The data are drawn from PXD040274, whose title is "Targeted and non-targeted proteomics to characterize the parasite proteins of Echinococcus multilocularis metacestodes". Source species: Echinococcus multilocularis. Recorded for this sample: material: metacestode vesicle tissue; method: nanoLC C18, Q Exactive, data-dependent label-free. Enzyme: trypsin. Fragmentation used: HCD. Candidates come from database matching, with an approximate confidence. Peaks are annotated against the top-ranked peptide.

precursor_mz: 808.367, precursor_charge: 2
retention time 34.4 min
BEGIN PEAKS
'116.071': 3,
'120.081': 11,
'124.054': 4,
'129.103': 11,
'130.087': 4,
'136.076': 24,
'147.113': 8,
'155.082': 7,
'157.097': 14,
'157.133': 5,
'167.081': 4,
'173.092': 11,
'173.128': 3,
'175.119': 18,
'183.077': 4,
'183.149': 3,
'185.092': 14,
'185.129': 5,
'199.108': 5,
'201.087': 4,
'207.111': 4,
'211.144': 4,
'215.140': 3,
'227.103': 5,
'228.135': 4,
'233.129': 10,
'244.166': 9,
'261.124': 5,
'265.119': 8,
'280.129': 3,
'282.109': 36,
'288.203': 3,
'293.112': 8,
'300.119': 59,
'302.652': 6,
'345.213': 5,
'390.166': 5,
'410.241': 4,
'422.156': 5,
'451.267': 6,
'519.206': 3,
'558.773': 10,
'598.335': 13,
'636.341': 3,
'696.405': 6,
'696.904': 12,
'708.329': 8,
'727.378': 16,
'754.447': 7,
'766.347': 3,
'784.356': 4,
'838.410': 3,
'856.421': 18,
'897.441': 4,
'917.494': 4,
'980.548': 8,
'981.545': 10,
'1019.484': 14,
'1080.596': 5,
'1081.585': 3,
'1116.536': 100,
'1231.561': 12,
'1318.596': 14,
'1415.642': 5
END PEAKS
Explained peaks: 120.081 F immonium, 136.076 Y immonium, 157.097 int PS-CO, 167.081 int PS-H2O, 173.092 a2, 175.119 y1, 183.077 b2-H2O, 185.092 int PS, 201.087 b2, 233.129 int PY-CO, 261.124 int PY, 265.119 int YE-CO, 280.129 b3-H2O, 282.109 int PSD-H2O, 288.203 y2, 293.112 int YE, 300.119 int PSD, 390.166 int PYE, 422.156 int YEE, 451.267 y3, 519.206 int PYEE, 558.773 y8 2+, 598.335 y4, 708.329 y11 2+, 727.378 y5, 838.410 y6-H2O, 856.421 y6, 1019.484 y7, 1116.536 y8, 1231.561 y9, 1318.596 y10, 1415.642 y11
Interpretation: EAPSDPYEEFYIR, almost certain
Calculated mass: 1614.7202 Da | Explained intensity: 74% | Bonds covered: 11 of 12 | Precursor neutral mass: 1614.719 Da